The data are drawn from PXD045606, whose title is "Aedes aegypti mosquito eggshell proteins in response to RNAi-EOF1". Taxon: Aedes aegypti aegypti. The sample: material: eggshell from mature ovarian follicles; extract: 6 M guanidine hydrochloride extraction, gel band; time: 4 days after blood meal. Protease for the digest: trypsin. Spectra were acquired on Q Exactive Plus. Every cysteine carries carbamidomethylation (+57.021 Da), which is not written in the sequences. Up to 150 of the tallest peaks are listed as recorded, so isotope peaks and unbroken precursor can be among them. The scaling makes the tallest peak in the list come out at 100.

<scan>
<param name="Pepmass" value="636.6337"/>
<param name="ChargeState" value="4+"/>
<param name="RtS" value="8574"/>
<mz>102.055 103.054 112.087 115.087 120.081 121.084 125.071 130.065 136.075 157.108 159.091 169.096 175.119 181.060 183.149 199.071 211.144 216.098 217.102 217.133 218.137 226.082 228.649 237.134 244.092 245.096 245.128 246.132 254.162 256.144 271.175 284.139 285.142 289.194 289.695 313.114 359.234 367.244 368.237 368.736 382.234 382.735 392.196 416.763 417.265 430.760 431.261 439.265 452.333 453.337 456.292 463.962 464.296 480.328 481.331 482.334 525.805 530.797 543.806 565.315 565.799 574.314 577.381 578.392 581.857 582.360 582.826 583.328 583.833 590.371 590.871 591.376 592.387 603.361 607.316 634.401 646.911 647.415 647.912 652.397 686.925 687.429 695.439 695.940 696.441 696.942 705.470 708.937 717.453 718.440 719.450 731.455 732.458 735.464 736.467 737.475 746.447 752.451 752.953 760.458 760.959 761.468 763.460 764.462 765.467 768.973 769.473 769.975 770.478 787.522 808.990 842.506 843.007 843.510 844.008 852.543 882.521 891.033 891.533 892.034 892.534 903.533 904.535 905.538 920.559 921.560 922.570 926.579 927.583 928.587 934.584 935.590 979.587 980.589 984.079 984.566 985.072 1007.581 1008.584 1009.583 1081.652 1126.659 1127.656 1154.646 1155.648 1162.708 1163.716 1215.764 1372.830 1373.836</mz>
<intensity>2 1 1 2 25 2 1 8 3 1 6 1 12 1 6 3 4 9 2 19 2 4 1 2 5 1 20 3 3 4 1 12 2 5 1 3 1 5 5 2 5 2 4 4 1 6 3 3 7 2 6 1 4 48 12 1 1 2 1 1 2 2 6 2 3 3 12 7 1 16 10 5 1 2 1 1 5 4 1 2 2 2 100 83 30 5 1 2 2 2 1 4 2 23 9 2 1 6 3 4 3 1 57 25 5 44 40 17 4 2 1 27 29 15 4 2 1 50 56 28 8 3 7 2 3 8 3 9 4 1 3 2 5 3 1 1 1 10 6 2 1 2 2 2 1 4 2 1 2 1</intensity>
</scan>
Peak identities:
- 695.439: y12++
- 695.940: y12++ isotope
- 763.460: b6+
- 891.533: y15++ isotope
- 891.033: y15++
- 480.328: b4+
- 768.973: y13++
- 769.473: y13++ isotope
- 696.441: y12++ 2nd isotope
- 843.007: y14++ isotope
- 892.034: y15++ 2nd isotope
- 842.506: y14++
- 764.462: b6+ isotope
- 120.081: imm. F
- 735.464: a6+
- 245.128: internal PF
- 217.133: internal PF-CO
- 769.975: y13++ 2nd isotope
- 590.371: y10++
- 843.510: y14++ 2nd isotope
- 284.139: internal PW
- 481.331: b4+ isotope
- 175.119: y1+
- 1007.581: b8+
- 590.871: y10++ isotope
- 736.467: a6+ isotope
- 926.579: y8+
- 892.534: y15++ 3rd isotope
- 452.333: a4+
- 183.149: internal PI-CO
- 1008.584: b8+ isotope
- 577.381: b5+
- 456.292: y4+
- 430.760: b7++
- 159.091: imm. W
- 979.587: a8+
- 289.194: b5++
- 367.244: b3+
- 646.911: y11++
- 696.942: y12++ 3rd isotope
- 382.234: b6++
- 765.467: b6+ 2nd isotope
- 591.376: y10++ 2nd isotope
- 256.144: internal PW-CO
- 464.296: internal PLPR
- 1162.708: y10-NH3+
- 647.415: y11++ isotope
- 211.144: internal PI
- 844.008: y14++ 3rd isotope
- 770.478: y13++ 3rd isotope
- 392.196: internal PFF
- 760.458: y13-NH3++
- 927.583: y8+ isotope
- 581.857: y10-NH3++
- 980.589: a8+ isotope
- 582.360: y10-NH3++ isotope
- 254.162: b2+
- 439.265: y4-NH3+
- 431.261: b7++ isotope
- 246.132: internal PF isotope
- 760.959: y13-NH3++ isotope
- 237.134: b2-NH3+
- 218.137: internal PF-CO isotope
- 1126.659: a9+
- 603.361: y5+
- 382.735: b6++ isotope
- 1009.583: b8+ 2nd isotope
- 285.142: internal PW isotope
- 686.925: y12-NH3++
- 453.337: a4+ isotope
- 121.084: imm. F isotope
- 1163.716: y10-NH3+ isotope
- 1127.656: a9+ isotope
- 687.429: y12-NH3++ isotope
- 737.475: a6+ 2nd isotope
- 1154.646: b9+
- 984.079: y16++
- 271.175: y2-NH3+
- 169.096: internal PA
- 482.334: b4+ 2nd isotope
- 157.108: y1-H2O+
- 228.649: y4++
- 1155.648: b9+ isotope
- 289.695: b5++ isotope
- 112.087: imm. R-NH3
- 882.521: y15-NH3++
- 463.962: y12+++
- 647.912: y11++ 2nd isotope
- 761.468: y13-NH3++ 2nd isotope
- 928.587: y8+ 2nd isotope
What it could be:
- RPILPWPFFPLPRPILFPALR, probability 0.99
Molecular formula: C130H195N31O22
Matched intensity: 86%
Bond coverage: 14 of 20
Precursor neutral mass: 2542.506 Da
Residues the ladder does not order: R1-P2, P12-R13, P14-L16, P18-L20